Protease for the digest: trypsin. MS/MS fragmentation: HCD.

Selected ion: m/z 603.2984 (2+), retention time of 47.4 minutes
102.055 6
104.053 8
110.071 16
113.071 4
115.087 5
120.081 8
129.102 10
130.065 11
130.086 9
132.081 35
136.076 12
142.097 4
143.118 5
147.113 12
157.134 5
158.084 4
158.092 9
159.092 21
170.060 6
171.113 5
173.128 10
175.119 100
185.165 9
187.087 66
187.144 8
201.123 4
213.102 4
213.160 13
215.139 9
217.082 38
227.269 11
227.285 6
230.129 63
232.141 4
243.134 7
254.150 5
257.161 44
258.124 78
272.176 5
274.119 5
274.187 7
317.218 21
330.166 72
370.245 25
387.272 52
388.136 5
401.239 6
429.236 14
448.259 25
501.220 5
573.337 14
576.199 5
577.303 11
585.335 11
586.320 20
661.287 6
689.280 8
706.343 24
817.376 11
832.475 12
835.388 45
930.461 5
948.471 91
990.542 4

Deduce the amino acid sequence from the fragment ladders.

For the precursor at m/z 603.2984 in charge state 2+, the neutral mass is 1204.582 Da.

For the y series, read from the C-terminus and start from water plus a proton (19.018):
y1 147.113: +128.095 = K
y3 317.218: +170.105 = maybe A + V, or G + L/I; order not shown
y4 448.259: +131.041 = M
y5 577.303: +129.044 = E
y6 706.343: +129.040 = E
y7 835.388: +129.045 = E
y8 948.471: +113.083 = L/I
Last y ion to whole peptide (MH+): 257.12 = maybe A + W, or E + K, or E + Q; order not shown

That gives [257.12 Da]LEEEM[170.105 Da]K; these steps do not settle the rest. L = Leu or Ile.

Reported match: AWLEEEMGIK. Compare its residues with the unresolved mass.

Gap 257.12 -> AW (257.116)
Gap 170.105 -> GI (170.106)
The peptide's calculated mass is 1204.580 Da.

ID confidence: confident
Labelled peaks:
948.47 → y8
258.12 → b2
230.13 → a2
835.39 → y7
448.26 → y4
706.34 → y6
159.09 → W immonium
317.22 → y3
147.11 → y1
817.38 → y7-H2O
577.30 → y5
129.10 → y1-H2O
130.09 → y1-NH3
104.05 → M immonium
102.06 → E immonium
501.22 → int. LEEE
388.14 → int. EEE
930.46 → y8-H2O